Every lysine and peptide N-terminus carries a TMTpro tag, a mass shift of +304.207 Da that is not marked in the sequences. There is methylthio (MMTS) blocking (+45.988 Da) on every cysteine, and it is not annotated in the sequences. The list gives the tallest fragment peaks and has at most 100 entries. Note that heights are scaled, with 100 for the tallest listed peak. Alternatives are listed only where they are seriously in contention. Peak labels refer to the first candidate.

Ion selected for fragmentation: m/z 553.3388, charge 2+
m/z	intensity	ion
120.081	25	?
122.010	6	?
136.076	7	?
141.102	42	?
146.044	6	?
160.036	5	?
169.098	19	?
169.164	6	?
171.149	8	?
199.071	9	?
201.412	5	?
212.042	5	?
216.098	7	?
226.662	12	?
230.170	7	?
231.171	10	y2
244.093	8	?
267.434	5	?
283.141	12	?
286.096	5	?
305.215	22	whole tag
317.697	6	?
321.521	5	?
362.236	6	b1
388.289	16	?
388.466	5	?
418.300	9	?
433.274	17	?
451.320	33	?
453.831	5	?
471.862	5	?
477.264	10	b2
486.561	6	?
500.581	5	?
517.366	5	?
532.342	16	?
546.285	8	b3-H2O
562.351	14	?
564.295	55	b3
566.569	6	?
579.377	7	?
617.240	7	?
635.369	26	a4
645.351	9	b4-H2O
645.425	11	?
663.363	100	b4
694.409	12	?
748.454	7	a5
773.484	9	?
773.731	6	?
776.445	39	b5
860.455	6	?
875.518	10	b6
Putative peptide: GDSVIVVL
Chance of being right: 0.98
Modifications: only the fixed ones
Formula: C44[13C]7H89N9[15N]2O15
Calculated monoisotopic mass: 1104.6715 Da
Mass error: -7.7 ppm
Matched intensity: 43%
Bonds covered: 6 of 7
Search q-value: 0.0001
Termini: one end was not made by the enzyme

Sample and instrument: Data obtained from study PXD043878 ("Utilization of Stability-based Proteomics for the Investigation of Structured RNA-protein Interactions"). The sample analysed here came from Homo sapiens. Sample details: strain: LNCaP; material: nuclear lysate. Digestion enzyme: trypsin. Mass spectrometer: Orbitrap Exploris 480. Fragmentation method: HCD.